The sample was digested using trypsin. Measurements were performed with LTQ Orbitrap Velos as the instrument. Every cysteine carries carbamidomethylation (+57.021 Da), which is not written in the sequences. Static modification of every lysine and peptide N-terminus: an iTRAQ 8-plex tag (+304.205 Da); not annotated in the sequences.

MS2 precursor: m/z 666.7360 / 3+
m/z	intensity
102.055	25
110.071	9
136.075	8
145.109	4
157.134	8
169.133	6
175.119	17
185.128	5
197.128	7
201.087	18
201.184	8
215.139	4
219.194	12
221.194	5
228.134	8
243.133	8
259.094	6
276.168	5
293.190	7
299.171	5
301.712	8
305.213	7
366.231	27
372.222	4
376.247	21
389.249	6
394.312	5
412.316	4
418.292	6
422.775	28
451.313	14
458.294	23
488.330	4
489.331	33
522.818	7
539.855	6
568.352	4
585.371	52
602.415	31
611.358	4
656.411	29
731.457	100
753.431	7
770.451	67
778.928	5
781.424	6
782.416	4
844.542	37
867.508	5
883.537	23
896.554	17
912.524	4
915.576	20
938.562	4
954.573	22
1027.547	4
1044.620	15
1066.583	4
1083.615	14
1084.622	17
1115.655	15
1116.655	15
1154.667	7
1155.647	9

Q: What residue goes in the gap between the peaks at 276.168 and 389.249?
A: The difference is 113.081, which corresponds to leucine or isoleucine (L/I), residue mass 113.084.

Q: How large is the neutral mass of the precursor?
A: Applying (m/z − 1.00728) × 3 yields 1997.186 Da.

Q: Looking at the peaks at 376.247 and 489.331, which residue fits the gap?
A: Gap 113.084: leucine or isoleucine (L/I), residue mass 113.084.

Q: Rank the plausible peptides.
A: AILELAEALNAPVLTR
Confidence: very strong, 99%

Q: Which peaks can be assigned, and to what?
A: 175.119 (y1), 276.168 (y2), 389.249 (y3), 585.371 (y5), 293.190 (y5++), 656.411 (y6), 770.451 (y7), 883.537 (y8), 954.573 (y9), 1083.615 (y10), 1154.667 (y11), 376.247 (b1), 489.331 (b2), 602.415 (b3), 731.457 (b4), 844.542 (b5), 915.576 (b6), 1044.620 (b7), 1115.655 (b8), 372.222 (y3-NH3), 568.352 (y5-NH3), 753.431 (y7-NH3), 1066.583 (y10-NH3), 157.134 (int(LA-CO)), 169.133 (int(PV-CO)), 185.128 (int(LA)), 197.128 (int(PV)), 201.087 (int(AE)), 215.139 (int(LT)), 228.134 (int(LN)), 243.133 (int(LE)), 299.171 (int(ALN)), 102.055 (immonium E), 305.213 (cleaved tag), 1084.622 (y10 iso1), 1116.655 (b8 iso1)

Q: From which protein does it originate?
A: Carboxylyase (PHATRDRAFT_54355, B7FWM5), residues 246 to 261.